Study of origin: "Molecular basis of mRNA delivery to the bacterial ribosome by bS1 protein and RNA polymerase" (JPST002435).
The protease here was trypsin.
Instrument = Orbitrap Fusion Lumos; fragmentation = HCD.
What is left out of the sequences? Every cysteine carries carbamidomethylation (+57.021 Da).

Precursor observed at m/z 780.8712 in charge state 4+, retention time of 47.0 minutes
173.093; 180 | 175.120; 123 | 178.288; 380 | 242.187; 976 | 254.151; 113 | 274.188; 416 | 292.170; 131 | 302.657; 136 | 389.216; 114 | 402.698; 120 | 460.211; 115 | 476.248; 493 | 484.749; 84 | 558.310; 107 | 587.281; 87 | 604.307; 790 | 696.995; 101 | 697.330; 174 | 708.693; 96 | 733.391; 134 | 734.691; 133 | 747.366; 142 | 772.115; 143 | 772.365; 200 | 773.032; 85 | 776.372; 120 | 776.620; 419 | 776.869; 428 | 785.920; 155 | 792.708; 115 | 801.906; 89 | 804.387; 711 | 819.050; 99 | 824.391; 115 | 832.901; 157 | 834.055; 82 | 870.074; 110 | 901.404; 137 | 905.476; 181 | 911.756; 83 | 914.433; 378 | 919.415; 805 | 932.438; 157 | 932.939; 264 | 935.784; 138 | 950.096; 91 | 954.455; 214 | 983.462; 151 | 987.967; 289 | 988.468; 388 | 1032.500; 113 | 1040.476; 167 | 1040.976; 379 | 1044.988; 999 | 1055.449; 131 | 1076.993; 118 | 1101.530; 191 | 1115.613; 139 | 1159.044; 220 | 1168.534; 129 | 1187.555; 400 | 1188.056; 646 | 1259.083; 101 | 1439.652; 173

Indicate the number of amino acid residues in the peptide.
A total of 27 residues.

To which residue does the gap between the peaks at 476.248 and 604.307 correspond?
The difference is 128.059, which corresponds to glutamine (Q), residue mass 128.059.

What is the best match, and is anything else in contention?
ATVDKPCPVNMTNHVYFNLDGE[Methyl]QSDVR
Confidence: 90%

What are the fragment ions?
- 175.120: y1
- 274.188: y2
- 389.216: y3
- 476.248: y4
- 604.307: y5
- 302.657: y5^2
- 747.366: y6
- 804.387: y7
- 402.698: y7^2
- 919.415: y8
- 460.211: y8^2
- 1032.500: y9
- 954.455: y16^2
- 1076.993: y18^2
- 983.462: y25^3
- 173.093: b2
- 772.365: b7
- 484.749: b9^2
- 832.901: b15^2
- 914.433: b16^2
- 987.967: b17^2
- 1044.988: b18^2
- 696.995: b18^3
- 1101.530: b19^2
- 734.691: b19^3
- 1159.044: b20^2
- 773.032: b20^3
- 1187.555: b21^2
- 1259.083: b22^2
- 587.281: y5-NH3
- 901.404: y8-H2O
- 1439.652: y12-NH3
- 254.151: b3-H2O
- 824.391: b15-NH3^2
- 776.372: precursor-H2O^4
- 776.620: precursor-NH3^4
- 697.330: b18^3 iso1
- 776.869: precursor-NH3^4 iso1
- 988.468: b17^2 iso1
- 1188.056: b21^2 iso1

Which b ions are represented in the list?
b2, b7, b9, b15, b16, b17, b18, b19, b20, b21 and b22.

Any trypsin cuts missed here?
Count: 0.